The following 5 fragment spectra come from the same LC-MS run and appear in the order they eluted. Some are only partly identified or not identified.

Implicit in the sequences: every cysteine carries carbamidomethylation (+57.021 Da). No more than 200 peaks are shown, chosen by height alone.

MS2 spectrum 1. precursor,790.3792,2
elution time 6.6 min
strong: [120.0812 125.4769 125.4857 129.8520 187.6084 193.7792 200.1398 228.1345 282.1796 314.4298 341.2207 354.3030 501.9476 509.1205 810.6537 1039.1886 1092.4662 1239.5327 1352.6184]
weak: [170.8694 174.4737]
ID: NLLFNDNTECLAR (probable)
Modified residues: only the fixed ones; Elemental formula: C66H106N20O23S; Theoretical neutral mass: 1578.7460 Da; Mass error: -1.4 ppm; Neutral mass: 1578.744 Da
Ions assigned: a2 (200.1398) | y10 (1239.5327) | y9 (1092.4662) | y11 (1352.6184) | b2 (228.1345) | b3 (341.2207) | F immonium (120.0812)

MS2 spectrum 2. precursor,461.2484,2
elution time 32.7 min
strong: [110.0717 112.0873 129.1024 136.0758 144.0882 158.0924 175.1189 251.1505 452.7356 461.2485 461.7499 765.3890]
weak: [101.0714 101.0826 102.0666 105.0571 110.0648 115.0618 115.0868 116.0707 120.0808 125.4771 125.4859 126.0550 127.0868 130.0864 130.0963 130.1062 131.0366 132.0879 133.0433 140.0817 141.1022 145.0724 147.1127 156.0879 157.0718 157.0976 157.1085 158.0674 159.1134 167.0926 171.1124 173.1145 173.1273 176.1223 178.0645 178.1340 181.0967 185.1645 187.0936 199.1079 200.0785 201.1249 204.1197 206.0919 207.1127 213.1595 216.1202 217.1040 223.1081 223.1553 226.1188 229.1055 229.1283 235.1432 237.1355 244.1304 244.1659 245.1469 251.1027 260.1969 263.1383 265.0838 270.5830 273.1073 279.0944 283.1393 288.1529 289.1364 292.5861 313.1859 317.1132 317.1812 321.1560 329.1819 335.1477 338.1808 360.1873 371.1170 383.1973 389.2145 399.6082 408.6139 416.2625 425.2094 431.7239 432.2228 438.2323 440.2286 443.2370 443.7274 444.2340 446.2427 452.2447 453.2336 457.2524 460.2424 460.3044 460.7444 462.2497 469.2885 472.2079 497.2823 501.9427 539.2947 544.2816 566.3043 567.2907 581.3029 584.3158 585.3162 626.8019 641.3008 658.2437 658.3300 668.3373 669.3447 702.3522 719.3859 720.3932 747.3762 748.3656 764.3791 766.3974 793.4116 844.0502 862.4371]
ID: RPSDKYR (probable); or RPSKDYR (outside chance)
These differ by one swap of neighbours.
Modified residues: none; Elemental formula: C39H64N14O12; Theoretical neutral mass: 920.4828 Da; Mass error: -0.6 ppm; Neutral mass: 920.482 Da
Ions assigned under the best match: precursor++ (461.2485) | Y immonium (136.0758) | y1 (175.1189) | precursor-NH3++ (452.7356) | y6 (765.3890) | precursor++ 13C (461.7499) | R-NH3 immonium (112.0873) | y1-NH3 (158.0924) | y5 (668.3373) | b5 (584.3158) | y1-H2O (157.1085) | precursor-H2O++ (452.2447) | precursor-NH3++ 13C (453.2336) | a6 (719.3859) | y6 13C (766.3974) | y4 (581.3029) | b6 (747.3762) | y2-NH3 (321.1560) | y6++ (383.1973) | b5-H2O (566.3043) | b5-NH3 (567.2907) | y6-NH3 (748.3656) | precursor++ 13C2 (462.2497) | b2-NH3 (237.1355) | a6 13C (720.3932) | y1 13C (176.1223) | b5 13C (585.3162) | y5 13C (669.3447) | y2 (338.1808)

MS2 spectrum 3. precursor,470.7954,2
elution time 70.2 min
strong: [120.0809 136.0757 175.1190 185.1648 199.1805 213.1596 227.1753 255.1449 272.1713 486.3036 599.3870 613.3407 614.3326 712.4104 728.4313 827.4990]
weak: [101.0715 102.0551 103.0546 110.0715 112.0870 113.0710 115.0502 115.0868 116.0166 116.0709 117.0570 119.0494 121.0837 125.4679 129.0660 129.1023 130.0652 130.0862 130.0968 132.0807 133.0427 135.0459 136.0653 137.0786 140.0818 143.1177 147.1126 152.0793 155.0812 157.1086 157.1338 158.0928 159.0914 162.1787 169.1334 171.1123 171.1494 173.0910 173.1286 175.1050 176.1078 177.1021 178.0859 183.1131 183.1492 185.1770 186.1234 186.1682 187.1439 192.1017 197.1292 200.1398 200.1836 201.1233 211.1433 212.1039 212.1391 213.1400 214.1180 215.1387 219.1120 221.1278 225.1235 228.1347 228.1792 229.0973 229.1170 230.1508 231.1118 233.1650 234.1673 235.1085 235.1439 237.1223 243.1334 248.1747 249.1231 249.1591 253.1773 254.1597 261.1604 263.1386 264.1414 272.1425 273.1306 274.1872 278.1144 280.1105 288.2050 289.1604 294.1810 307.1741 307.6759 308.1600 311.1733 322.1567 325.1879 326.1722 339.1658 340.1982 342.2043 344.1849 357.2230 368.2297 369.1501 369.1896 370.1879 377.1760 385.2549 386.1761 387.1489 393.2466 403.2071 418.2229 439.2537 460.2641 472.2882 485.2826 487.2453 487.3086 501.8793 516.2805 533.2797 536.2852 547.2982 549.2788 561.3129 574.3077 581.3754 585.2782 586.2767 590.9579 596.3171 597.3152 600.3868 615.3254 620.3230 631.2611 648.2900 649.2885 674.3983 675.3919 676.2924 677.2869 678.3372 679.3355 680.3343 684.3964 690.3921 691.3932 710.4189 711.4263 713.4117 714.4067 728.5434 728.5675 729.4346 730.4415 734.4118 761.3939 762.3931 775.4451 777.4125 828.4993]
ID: IVELTLPR (secure)
Modified residues: none; Elemental formula: C43H77N11O12; Theoretical neutral mass: 939.5753 Da; Mass error: +1.0 ppm; Neutral mass: 939.576 Da
Ions assigned: y6 (728.4313) | a2 (185.1648) | y5 (599.3870) | b2 (213.1596) | y2-NH3 (255.1449) | y4 (486.3036) | y1 (175.1190) | y7 (827.4990) | y2 (272.1713) | y6 13C (729.4346) | y6-H2O (710.4189) | internal VE (229.1170) | y3 (385.2549) | internal LT (215.1387) | internal VE-CO (201.1233) | y4-NH3++ (235.1439) | b3 (342.2043) | y1-NH3 (158.0928) | internal LT-H2O (197.1292) | internal EL (243.1334) | R-NH3 immonium (112.0870) | y7 13C (828.4993) | internal LT-CO (187.1439) | y5 13C (600.3868) | internal LP-CO (183.1492) | E immonium (102.0551) | a2 13C (186.1682) | y6-H2O 13C (711.4263) | y2-H2O (254.1597) | y3-NH3 (368.2297) | internal EL-H2O (225.1235) | y5-H2O (581.3754) | y4 13C (487.3086) | internal LP (211.1433) | y1-H2O (157.1086) | y6 13C2 (730.4415)

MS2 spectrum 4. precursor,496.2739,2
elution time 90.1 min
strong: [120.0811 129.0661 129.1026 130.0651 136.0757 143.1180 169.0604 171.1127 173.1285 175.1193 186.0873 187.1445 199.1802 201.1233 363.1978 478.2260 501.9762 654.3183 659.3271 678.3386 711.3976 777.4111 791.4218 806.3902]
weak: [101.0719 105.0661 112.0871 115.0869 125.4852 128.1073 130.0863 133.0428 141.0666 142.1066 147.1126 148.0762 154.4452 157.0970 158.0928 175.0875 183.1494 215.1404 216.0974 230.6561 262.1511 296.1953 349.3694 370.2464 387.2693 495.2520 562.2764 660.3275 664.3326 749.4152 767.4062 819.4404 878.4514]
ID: unknown
Neutral mass: 990.533 Da

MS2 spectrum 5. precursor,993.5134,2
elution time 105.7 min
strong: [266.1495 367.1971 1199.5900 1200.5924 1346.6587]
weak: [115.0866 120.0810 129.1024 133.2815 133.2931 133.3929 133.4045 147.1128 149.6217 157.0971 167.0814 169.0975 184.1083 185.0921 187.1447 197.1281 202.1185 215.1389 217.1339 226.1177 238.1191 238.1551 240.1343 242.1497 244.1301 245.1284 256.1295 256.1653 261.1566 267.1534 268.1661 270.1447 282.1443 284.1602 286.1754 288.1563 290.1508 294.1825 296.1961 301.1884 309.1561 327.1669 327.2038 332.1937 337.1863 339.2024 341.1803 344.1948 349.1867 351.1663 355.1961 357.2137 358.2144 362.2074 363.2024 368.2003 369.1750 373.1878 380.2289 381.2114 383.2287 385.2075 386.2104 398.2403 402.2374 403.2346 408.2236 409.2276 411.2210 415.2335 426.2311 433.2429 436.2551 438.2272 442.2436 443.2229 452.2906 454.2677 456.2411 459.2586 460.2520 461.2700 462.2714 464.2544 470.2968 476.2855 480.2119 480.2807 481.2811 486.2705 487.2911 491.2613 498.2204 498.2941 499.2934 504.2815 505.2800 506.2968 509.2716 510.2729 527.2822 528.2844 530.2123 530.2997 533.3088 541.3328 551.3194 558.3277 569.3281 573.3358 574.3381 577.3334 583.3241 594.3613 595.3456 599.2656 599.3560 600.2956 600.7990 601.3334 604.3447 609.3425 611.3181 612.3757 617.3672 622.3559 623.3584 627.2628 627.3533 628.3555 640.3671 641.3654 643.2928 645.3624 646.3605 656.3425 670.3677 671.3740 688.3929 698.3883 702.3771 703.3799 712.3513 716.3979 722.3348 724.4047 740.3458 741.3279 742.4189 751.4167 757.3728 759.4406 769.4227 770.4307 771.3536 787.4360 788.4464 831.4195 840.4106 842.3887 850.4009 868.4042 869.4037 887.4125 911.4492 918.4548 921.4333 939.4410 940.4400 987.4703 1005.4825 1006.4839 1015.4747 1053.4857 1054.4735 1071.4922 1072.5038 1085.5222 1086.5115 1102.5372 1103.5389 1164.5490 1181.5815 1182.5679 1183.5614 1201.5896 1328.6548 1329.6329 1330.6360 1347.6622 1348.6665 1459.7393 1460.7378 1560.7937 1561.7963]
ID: AAPSVTLFPPSSEELQANK (secure)
Modified residues: none; Elemental formula: C88H140N22O30; Theoretical neutral mass: 1985.0106 Da; Mass error: +0.8 ppm; Neutral mass: 1985.012 Da
Ions assigned: y11 (1199.5900) | y11 13C (1200.5924) | y12 (1346.6587) | internal PSV-H2O (266.1495) | internal PS-H2O (167.0814) | y10 (1102.5372) | y12 13C (1347.6622) | internal PSVT (385.2075) | internal PS (185.0921) | y11-NH3 (1182.5679) | y14 (1560.7937) | b7-H2O (622.3559) | internal PSV (284.1602) | internal PSVTL (498.2941) | b5-H2O (408.2236) | y11++ (600.2956) | internal PPSSEE (627.2628) | y11 13C2 (1201.5896) | y11-H2O (1181.5815) | b4-H2O (309.1561) | b7 (640.3671) | b8-H2O (769.4227) | b6-H2O (509.2716) | y13 (1459.7393) | internal PSVTLF (645.3624) | b8 (787.4360) | y5 (573.3358) | y4 (460.2520) | y3 (332.1937) | y9 (1005.4825) | b6 (527.2822) | y10 13C (1103.5389) | internal PPSSE (498.2204) | y14 13C (1561.7963) | y6 (702.3771) | y2 (261.1566) | internal TL (215.1389) | internal TLF (362.2074) | y11-NH3 13C (1183.5614) | internal PS-CO (157.0971) | F immonium (120.0810) | y11++ 13C (600.7990) | b6-H2O 13C (510.2729) | b4 (327.1669) | a5 (398.2403) | a8 (759.4406) | y13 13C (1460.7378) | internal PPS (282.1443) | y8 (918.4548) | b3 (240.1343) | internal APSV (355.1961) | y12-NH3 (1329.6329) | y1-H2O (129.1024) | y12 13C2 (1348.6665) | a2 (115.0866) | internal PSV-H2O 13C (267.1534) | y4-NH3 (443.2229) | internal PSVTL 13C (499.2934) | internal PSVT 13C (386.2104) | b5 (426.2311) | y4-H2O (442.2436) | internal FP (245.1284) | b7-H2O 13C (623.3584) | y7 (831.4195) | internal TL-CO (187.1447) | y12-H2O (1328.6548) | b6 13C (528.2844) | b8-H2O 13C (770.4307) | internal PPSS (369.1750) | internal TL-H2O (197.1281) | internal TLF-H2O (344.1948) | internal SVT-H2O (270.1447) | a7 (612.3757) | internal LQ (242.1497) | internal PSSEE (530.2123) | internal PSVTLF 13C (646.3605) | b8 13C (788.4464) | b7 13C (641.3654) | y9 13C (1006.4839) | internal TLFP (459.2586) | internal APS (256.1295) | y1 (147.1128) | y9-H2O (987.4703) | internal APS-H2O (238.1191) | internal SVT (288.1563) | internal AP (169.0975) | internal FP-CO (217.1339) | b5-H2O 13C (409.2276) | y5 13C (574.3381) | y12-NH3 13C (1330.6360) | internal PSSEEL (643.2928) | y2-NH3 (244.1301) | y6 13C (703.3799) | internal LFP (358.2144)

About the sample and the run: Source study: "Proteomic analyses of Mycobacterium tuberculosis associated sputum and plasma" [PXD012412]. Organisms in this study: Mycobacterium tuberculosis and Homo sapiens. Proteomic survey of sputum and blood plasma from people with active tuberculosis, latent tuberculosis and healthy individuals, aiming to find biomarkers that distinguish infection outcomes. Protease used: trypsin. Mass spectrometer: Q Exactive. Fragmentation method: HCD.